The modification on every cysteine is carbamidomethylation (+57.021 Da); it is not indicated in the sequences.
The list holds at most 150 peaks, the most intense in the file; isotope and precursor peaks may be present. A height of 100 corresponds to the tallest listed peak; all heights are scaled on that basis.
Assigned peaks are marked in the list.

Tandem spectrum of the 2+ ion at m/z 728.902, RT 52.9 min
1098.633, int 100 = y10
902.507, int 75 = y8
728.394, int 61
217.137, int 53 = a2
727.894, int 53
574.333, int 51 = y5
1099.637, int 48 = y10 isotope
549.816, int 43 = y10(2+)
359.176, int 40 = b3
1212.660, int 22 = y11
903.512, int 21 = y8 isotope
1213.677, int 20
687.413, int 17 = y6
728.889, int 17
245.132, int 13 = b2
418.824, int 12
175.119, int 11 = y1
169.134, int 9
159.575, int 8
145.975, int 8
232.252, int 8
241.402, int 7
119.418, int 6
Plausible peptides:
* MLNPVSQLSQAIR (secure)
Formula: C62H109N19O19S; Monoisotopic mass: 1455.7868 Da; Explained intensity: 70%; Protein's organism: Homo sapiens; Neutral mass: 1455.789 Da

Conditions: The sample under study is from Homo sapiens. Fragmentation mode: HCD.